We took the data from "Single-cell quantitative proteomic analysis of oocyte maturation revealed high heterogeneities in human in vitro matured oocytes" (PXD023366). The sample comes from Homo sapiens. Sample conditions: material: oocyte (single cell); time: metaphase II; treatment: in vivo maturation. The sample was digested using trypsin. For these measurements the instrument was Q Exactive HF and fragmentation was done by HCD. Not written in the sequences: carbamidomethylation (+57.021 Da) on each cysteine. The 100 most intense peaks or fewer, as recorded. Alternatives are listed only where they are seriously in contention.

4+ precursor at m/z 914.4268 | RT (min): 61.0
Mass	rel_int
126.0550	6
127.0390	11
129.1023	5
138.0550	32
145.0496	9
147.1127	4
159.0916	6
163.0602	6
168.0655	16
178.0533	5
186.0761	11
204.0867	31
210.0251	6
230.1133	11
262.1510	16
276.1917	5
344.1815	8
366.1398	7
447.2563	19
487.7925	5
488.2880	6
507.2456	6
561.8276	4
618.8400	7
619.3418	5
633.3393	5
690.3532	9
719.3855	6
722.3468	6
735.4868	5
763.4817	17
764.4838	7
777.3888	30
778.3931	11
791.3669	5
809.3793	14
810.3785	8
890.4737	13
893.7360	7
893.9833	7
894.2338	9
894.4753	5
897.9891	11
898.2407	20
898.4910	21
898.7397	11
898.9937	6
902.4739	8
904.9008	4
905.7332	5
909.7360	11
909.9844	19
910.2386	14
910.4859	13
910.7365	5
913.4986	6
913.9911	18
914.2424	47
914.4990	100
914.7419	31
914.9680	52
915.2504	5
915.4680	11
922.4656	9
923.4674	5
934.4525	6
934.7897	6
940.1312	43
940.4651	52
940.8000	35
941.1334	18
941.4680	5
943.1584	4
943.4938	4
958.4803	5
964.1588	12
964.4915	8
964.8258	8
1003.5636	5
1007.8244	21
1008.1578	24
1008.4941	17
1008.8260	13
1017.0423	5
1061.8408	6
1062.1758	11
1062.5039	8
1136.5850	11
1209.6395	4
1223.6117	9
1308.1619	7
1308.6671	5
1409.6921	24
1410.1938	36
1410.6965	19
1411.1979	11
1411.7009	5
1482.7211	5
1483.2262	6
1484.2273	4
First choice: VPRPGPDTLQFTVDVFHFAN[Glycan:HexNAc2Hex3Fuc1]DSR as its M+1 isotope
Assignment confidence: 90%
Lower-ranked matches: none found
Calculated mass: 3652.6680 Da
Intensity explained: 37%
Bond coverage: 2 of 22
Precursor neutral mass: 3653.678 Da (M+1 peak)
Fragment annotation:
262.15 → y2+
719.39 → b7+
138.06 → HexNAc fragment oxonium
168.07 → HexNAc-2H2O oxonium
186.08 → HexNAc-H2O oxonium
204.09 → HexNAc oxonium
366.14 → HexHexNAc oxonium
940.13 → Y1+++
1007.82 → Y2+++
1061.84 → Y3+++
1308.16 → Y0++
1409.69 → Y1++
1482.72 → Y1+Fuc++
940.47 → Y1+++ M+1
940.80 → Y1+++ M+2
941.13 → Y1+++ M+3
1008.16 → Y2+++ M+1
1008.49 → Y2+++ M+2
1008.83 → Y2+++ M+3
1062.18 → Y3+++ M+1
1062.50 → Y3+++ M+2
1308.67 → Y0++ M+1
1410.19 → Y1++ M+1
1410.70 → Y1++ M+2
1411.20 → Y1++ M+3
1483.23 → Y1+Fuc++ M+1